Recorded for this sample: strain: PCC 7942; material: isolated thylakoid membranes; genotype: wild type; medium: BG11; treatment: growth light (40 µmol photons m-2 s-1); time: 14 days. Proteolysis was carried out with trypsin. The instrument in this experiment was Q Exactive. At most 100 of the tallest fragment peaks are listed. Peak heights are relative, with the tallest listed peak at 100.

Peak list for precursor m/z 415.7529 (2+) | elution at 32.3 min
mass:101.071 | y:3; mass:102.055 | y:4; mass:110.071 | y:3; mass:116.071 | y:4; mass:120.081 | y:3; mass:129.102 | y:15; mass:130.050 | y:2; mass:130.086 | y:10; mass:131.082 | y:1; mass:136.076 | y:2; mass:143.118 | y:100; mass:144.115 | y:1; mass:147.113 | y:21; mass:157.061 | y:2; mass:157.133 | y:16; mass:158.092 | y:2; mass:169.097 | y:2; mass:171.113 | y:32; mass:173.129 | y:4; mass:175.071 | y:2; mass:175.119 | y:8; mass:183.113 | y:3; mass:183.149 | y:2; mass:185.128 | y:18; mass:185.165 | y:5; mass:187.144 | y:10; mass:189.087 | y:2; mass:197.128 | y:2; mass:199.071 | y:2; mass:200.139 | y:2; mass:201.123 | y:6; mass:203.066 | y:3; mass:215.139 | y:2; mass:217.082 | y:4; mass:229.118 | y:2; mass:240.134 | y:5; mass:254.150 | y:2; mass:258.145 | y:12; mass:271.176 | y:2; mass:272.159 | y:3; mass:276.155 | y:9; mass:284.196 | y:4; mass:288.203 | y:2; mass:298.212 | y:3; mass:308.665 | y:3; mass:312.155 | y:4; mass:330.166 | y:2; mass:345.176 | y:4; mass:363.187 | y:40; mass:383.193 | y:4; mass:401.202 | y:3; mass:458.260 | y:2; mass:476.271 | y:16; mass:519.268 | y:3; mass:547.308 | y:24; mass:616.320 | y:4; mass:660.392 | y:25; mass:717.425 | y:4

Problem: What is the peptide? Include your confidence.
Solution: LGLTDLAK
Posterior probability: 90%
Could also be: -

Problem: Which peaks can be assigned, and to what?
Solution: y1-H2O (129.102), y1-NH3 (130.086), a2 (143.118), y1 (147.113), internal LA-CO (157.133), b2 (171.113), internal LA (185.128), internal LT-CO (187.144), internal TD-CO (189.087), internal LT-H2O (197.128), internal TD-H2O (199.071), y2-H2O (200.139), y2-NH3 (201.123), internal LT (215.139), internal TD (217.082), internal DL (229.118), internal GLT-H2O (254.150), internal GLT (272.159), b3 (284.196), internal LTD-H2O (312.155), internal LTD (330.166), internal TDLA (401.202), y5 (547.308), y6 (660.392)

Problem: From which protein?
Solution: Rubrerythrin (Synpcc7942_1649, Q31MP0), residues 36 to 43.

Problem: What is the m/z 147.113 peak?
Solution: The m/z 147.113 peak is y1, meaning the last residue (K), charge 1+.

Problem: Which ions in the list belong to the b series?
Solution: b2 and b3.

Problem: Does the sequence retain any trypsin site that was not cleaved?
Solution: It has none.